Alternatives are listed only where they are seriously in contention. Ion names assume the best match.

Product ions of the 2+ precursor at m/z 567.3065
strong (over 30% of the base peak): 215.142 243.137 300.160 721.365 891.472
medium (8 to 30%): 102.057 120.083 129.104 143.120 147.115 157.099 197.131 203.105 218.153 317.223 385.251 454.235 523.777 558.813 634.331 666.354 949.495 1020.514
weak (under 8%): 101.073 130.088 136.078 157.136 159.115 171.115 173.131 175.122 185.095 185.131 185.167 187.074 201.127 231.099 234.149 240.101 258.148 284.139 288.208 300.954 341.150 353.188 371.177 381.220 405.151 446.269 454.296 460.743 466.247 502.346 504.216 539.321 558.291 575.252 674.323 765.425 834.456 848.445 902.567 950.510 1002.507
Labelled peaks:
147.115: y1 +K
218.153: y2 +A
317.223: y3 +V
446.269: y4 +E
634.331: y6 +GM
721.365: y7 +S
834.456: y8 +L
891.472: y9 +G
1020.514: y10 +E
243.137: b2 +LE
300.160: b3 +G
129.104: y1-H2O
130.088: y1-NH3
201.127: y2-NH3
1002.507: y10-H2O
215.142: a2
143.120: int GL-CO
171.115: int GL
187.074: int EG
258.148: int GLS
405.151: int SGME
102.057: imm. E
Best match: LEGLSGMEVAK - 0.99
Calculated monoisotopic mass: 1132.5798 Da
Backbone bonds with an ion: 9 of 10
Species: Carnobacterium divergens
Observed mass: 1132.598 Da

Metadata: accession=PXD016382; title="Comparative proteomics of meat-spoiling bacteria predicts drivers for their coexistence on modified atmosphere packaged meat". The protease here was trypsin. The peptide ions were fragmented by HCD; the mass spectrometer was Q Exactive HF-X.